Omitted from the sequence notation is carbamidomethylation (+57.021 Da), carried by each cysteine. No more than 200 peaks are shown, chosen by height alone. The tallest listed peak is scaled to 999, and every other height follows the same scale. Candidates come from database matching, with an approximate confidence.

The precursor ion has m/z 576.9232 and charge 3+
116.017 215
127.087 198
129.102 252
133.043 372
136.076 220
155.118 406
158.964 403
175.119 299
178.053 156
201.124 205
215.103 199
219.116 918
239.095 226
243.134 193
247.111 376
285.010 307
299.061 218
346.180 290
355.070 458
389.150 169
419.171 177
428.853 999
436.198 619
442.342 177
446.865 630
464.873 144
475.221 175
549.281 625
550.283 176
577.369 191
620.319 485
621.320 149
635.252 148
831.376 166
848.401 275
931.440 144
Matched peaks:
a2	219.116
y4	549.281
y3	436.198
y5	620.319
b2	247.111
imm(C(cam))	133.043
y1	175.119
b3	346.180
y7	848.401
y3-NH3	419.171
y4 isotope	550.283
b4	475.221
int VEC	389.150
y7-NH3	831.376
y5 isotope	621.320
b5	635.252
y8-CH4SO	931.440
Ranking:
* M(ox)VVECVM(ox)NNAICTR, very strong
Formula: C67H117N21O24S4
Protein's organism: Rattus norvegicus
Observed mass: 1727.748 Da

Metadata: Species sampled: Rattus norvegicus. enzyme=trypsin.